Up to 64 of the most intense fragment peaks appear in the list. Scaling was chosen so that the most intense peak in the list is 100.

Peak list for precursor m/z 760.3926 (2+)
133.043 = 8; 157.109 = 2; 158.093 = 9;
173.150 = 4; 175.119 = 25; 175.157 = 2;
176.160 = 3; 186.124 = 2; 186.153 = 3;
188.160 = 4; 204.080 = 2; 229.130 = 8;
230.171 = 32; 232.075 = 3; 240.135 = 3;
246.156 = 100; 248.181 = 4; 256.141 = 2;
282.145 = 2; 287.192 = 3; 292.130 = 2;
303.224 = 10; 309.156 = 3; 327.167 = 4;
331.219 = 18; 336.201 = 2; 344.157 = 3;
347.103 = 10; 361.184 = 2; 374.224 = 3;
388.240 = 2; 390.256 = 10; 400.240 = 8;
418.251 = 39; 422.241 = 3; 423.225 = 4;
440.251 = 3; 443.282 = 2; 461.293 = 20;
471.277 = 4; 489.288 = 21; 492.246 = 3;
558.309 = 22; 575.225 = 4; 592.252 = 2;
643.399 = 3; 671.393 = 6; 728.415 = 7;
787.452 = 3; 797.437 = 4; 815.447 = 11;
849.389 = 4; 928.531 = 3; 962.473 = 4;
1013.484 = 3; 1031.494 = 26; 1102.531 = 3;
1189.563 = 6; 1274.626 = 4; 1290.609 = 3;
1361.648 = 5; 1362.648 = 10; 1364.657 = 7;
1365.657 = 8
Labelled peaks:
immonium C(cam): 133.04
y1-H2O: 157.11
y1-NH3: 158.09
y1: 175.12
int(C[+57.0215]A-CO): 204.08
y2-NH3: 229.13
cleaved tag: 230.17
int(C[+57.0215]A): 232.08
int(S[-18.0106]IG): 240.14
y2: 246.16
a1: 303.22
int(S[-18.0106]IGS): 327.17
b1: 331.22
y3-NH3: 344.16
int(C[+57.0215]AD): 347.10
y3: 361.18
a2: 390.26
b2-H2O: 400.24
b2: 418.25
a3: 461.29
b3-H2O: 471.28
b3: 489.29
b4: 558.31
y5-NH3: 575.23
y5: 592.25
a5: 643.40
b5: 671.39
b6: 728.42
a7: 787.45
b7-H2O: 797.44
b7: 815.45
y8: 849.39
b8: 928.53
y9: 962.47
y10-H2O: 1013.48
y10: 1031.49
y11: 1102.53
y12: 1189.56
b11: 1274.63
Ranked matches:
  [+229.1629]-TSAS[-18.0106]IGSLC[+57.0215]ADAR: 90%
PTMs: a TMT 6/10/11-plex tag on the N-terminus, dehydration on S4 and carbamidomethylation on C9 | Theoretical neutral mass: 1518.7663 Da | Precursor mass error: +2.8 ppm | Matched intensity: 84% | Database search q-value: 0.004 | Precursor neutral mass: 1518.771 Da

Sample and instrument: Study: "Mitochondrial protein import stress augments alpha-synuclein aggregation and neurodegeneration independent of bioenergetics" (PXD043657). The sample comes from Mus musculus. Conditions of this sample: material: spinal cord, Triton X-100 insoluble fraction; extract: 0.5% Triton X-100 insoluble fraction. Cleavage enzyme: trypsin. MS used: Orbitrap Fusion Lumos.